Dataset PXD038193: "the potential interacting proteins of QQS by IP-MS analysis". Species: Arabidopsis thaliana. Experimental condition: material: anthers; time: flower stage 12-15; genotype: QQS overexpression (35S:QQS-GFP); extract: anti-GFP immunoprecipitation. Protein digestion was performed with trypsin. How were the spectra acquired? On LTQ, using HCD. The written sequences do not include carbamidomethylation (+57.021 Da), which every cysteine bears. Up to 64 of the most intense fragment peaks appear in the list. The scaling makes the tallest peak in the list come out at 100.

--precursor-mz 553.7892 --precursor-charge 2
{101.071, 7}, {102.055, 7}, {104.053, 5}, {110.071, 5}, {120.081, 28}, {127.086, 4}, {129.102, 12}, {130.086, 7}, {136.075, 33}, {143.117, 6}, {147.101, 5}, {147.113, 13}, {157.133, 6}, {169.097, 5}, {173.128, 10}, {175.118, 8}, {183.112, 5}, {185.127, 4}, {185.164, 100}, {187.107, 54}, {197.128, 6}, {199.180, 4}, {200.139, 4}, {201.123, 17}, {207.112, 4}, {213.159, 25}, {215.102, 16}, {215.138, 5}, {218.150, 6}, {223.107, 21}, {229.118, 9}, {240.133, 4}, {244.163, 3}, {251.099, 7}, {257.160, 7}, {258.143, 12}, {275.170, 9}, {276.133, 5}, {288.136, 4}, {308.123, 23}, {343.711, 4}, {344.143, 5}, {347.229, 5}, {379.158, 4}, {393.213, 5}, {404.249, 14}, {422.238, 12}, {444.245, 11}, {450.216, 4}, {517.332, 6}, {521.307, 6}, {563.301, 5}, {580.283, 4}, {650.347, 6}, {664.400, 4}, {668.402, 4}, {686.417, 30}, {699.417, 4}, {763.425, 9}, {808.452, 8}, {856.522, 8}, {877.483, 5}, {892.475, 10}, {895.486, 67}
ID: DVELEVFQK (prob. 99%)
Monoisotopic mass: 1105.5655 Da; Intensity explained: 29%; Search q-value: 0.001; Observed mass: 1105.564 Da
Peak assignments: 187.11 a2 | 120.08 immonium F | 215.10 b2 | 147.11 y1 | 422.24 y3 | 258.14 y2-NH3 | 129.10 y1-H2O | 892.48 y7 | 275.17 y2 | 763.43 y6 | 101.07 immonium Q | 130.09 y1-NH3 | 102.06 immonium E | 257.16 y2-H2O | 650.35 y5 | 521.31 y4 | 344.14 b3